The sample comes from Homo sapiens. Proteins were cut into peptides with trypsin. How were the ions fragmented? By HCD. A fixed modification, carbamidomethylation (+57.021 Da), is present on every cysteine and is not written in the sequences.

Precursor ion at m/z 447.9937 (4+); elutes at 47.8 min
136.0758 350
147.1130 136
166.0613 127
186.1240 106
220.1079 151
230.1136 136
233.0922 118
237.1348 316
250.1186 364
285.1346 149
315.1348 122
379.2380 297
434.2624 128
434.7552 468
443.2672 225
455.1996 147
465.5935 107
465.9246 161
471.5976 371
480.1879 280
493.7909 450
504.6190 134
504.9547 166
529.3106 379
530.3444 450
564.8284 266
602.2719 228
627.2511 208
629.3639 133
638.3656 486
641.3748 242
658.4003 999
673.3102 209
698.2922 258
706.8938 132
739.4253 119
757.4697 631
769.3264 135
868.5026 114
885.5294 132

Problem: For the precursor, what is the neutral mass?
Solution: That works out to 1787.946 Da: (m/z − 1.00728) × 4.

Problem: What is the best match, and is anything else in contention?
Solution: NYVHFAATQVQNRIK
Confidence in the match: 0.99
Lower-ranked matches: nothing close

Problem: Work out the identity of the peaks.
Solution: 136.0758 Imm-Y; 147.1130 y1; 230.1136 TQ internal; 237.1348 VH internal; 250.1186 a2; 285.1346 HF internal; 379.2380 y6(2+); 434.7552 y7-17(2+); 443.2672 y7(2+); 471.5976 y12(3+); 493.7909 y8(2+); 504.6190 y13(3+); 504.9547 y13(3+)+i; 529.3106 y9(2+); 530.3444 y4; 564.8284 y10(2+); 629.3639 y11-18(2+); 638.3656 y11(2+); 641.3748 y5-17; 658.4003 y5; 706.8938 y12(2+); 757.4697 y6; 868.5026 y7-17; 885.5294 y7